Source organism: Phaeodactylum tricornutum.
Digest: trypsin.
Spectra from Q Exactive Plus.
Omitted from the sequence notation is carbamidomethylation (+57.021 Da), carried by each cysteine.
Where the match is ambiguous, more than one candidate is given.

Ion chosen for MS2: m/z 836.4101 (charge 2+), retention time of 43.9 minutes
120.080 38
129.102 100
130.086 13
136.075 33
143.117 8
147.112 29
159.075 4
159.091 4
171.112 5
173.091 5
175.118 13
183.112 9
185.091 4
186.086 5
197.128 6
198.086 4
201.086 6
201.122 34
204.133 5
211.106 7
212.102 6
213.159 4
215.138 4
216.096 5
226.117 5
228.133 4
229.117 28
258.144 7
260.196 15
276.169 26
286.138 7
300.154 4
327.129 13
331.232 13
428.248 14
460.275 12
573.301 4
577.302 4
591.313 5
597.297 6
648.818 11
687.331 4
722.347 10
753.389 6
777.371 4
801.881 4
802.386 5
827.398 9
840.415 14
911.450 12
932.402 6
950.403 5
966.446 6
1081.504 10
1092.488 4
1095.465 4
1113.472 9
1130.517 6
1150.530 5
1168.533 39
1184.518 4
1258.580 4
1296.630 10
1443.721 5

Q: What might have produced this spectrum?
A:
#1 EVFKSDEDYVEALK: 99%

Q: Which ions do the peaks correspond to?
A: {"120.080": "immonium F", "129.102": "y_1-H2O", "130.086": "y_1-NH3", "136.075": "immonium Y", "147.112": "y_1", "173.091": "EA-CO internal", "201.086": "EA internal", "201.122": "a_2", "211.106": "b_2-H2O", "229.117": "b_2", "260.196": "y_2", "276.169": "FK internal", "300.154": "VEA internal", "331.232": "y_3", "460.275": "y_4", "573.301": "b_5-H2O", "591.313": "b_5", "648.818": "y_11++", "722.347": "y_12++", "827.398": "prec-H2O++", "932.402": "b_8-H2O", "950.403": "b_8", "1081.504": "y_9", "1095.465": "b_9-H2O", "1113.472": "b_9", "1150.530": "y_10-H2O", "1168.533": "y_10", "1296.630": "y_11"}